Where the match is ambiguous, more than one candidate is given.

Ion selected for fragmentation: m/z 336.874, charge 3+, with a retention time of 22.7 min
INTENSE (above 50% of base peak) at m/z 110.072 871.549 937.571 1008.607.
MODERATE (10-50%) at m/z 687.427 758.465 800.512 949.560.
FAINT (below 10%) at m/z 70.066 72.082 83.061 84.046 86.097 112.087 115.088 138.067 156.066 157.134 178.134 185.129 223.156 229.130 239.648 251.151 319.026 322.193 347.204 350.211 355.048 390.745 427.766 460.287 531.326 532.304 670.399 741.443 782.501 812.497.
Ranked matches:
1. HLARALTRA	99%
Monoisotopic mass: 1007.5988 Da
Backbone bonds with an ion: 6 of 8
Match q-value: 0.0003
Protein: Putative phospholipase B-like 2 (PLBD2, Q8NHP8)
Protein positions: 12-20
Taxon: Homo sapiens
Stretches of unproven order: T7-A9
Fragment assignments:
| m/z | ion |
|---|---|
| 347.204 | y3 |
| 460.287 | y4 |
| 531.326 | y5 |
| 687.427 | y6 |
| 758.465 | y7 |
| 871.549 | y8 |
| 251.151 | b2 |
| 239.648 | b4^2 |
| 229.130 | y2-NH3 |
| 670.399 | y6-NH3 |
| 741.443 | y7-NH3 |
| 427.766 | y8-NH3^2 |
| 532.304 | b5-NH3 |
| 223.156 | a2 |
| 1008.607 | parent |
| 157.134 | internal-LA-CO |
| 185.129 | internal-LA |
| 86.097 | Imm-L/I |
| 110.072 | Imm-H |
| 112.087 | Imm-R-NH3 |

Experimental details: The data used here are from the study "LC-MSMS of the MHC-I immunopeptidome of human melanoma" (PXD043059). Organism(s): Homo sapiens. Sample details: extract: MHC class I immunoprecipitated peptides. The peptides went into the measurement without being digested by a protease. Spectra were acquired on orbitrap.